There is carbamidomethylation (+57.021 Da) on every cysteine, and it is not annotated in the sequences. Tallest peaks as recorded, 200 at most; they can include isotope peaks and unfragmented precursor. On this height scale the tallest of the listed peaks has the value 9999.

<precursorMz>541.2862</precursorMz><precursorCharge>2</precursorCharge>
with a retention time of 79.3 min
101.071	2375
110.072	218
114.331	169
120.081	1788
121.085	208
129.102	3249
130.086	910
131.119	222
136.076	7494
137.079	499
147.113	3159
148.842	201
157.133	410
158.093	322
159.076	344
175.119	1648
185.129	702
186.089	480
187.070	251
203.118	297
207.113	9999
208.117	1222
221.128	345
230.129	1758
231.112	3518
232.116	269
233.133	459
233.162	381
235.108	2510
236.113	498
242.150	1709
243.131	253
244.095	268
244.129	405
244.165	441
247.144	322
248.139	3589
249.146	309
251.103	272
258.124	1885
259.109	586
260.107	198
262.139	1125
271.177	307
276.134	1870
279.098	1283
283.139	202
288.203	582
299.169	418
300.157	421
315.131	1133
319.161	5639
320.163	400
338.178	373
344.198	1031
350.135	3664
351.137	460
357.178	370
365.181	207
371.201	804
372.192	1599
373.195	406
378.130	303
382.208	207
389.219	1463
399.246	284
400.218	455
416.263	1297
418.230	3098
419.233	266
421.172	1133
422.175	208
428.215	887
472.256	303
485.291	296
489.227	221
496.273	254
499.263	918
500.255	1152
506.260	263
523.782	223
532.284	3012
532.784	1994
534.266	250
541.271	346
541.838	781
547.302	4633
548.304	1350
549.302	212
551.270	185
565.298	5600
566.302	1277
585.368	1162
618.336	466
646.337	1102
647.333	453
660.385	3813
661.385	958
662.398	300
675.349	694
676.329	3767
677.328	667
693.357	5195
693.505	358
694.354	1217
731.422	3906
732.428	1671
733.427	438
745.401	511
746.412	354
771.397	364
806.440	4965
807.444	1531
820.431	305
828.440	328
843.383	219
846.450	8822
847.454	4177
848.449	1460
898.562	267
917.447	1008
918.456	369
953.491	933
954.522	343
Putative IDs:
#1 QFIQFVGDK | high
Elemental formula: C51H76N12O14 | Calculated monoisotopic mass: 1080.5604 Da | Residues the ladder does not order: Q1-F2
Annotation: 319.16 -> y3, 565.30 -> y5, 693.36 -> y6, 806.44 -> y7, 676.33 -> y6-NH3, 248.14 -> a2, 129.10 -> y1-H2O, 147.11 -> y1, 418.23 -> y4, 532.28 -> p-H2O^2, 101.07 -> a1, 532.78 -> p-H2O^2 13C, 258.12 -> b2-H2O, 276.13 -> b2, 120.08 -> imm. F, 242.15 -> int(IQ), 372.19 -> b3-NH3, 807.44 -> y7 13C, 389.22 -> b3, 566.30 -> y5 13C, 694.35 -> y6 13C, 500.26 -> b4-NH3, 262.14 -> y2, 646.34 -> b5-H2O, 917.45 -> b8-H2O, 499.26 -> b4-H2O, 130.09 -> y1-NH3, 675.35 -> y6-H2O, 677.33 -> y6-NH3 13C, 259.11 -> b2-NH3, 745.40 -> b6-H2O, 400.22 -> y4-H2O, 373.20 -> b3-NH3 13C, 244.13 -> y2-H2O, 320.16 -> y3 13C, 338.18 -> y6-H2O^2, 918.46 -> b8-H2O 13C, 247.14 -> int(FV), 820.43 -> b7, 419.23 -> y4 13C, 121.09 -> imm. F 13C
Further peaks fit a co-eluting peptide: AYDALMQIR, charge 2, m/z 540.78; its peaks: 175.12 -> y1, 235.11 -> b2, 288.20 -> y2, 350.14 -> b3, 416.26 -> y3, 421.17 -> b4, 547.30 -> y4, 660.39 -> y5, 731.42 -> y6, 846.45 -> y7

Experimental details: Enzyme: trypsin. Measured on Orbitrap Exploris 480 (HCD).